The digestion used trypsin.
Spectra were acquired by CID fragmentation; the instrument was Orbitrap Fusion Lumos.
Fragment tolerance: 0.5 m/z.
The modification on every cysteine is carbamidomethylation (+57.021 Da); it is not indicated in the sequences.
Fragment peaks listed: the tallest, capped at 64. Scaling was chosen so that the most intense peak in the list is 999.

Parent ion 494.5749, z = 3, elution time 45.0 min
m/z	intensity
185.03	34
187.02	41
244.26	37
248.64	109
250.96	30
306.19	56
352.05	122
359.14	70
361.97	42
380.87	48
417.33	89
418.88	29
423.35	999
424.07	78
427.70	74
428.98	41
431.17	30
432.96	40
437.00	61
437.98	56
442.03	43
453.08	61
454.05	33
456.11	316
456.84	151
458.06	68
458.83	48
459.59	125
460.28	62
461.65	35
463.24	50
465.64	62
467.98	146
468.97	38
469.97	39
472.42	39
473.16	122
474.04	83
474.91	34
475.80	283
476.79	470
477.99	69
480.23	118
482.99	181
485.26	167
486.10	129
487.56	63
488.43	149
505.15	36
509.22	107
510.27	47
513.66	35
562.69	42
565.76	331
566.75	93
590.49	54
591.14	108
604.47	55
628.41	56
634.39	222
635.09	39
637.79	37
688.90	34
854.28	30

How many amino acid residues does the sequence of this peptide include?
Residues: 12.

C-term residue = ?
Arginine, written R.

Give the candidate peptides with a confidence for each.
DVHLYNEDHLAR [very strong]

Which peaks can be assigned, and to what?
  248.64 y4^2
  352.05 b3
  359.14 y3
  423.35 y10^3
  509.22 y8^2
  565.76 y9^2
  628.41 b5
  634.39 y10^2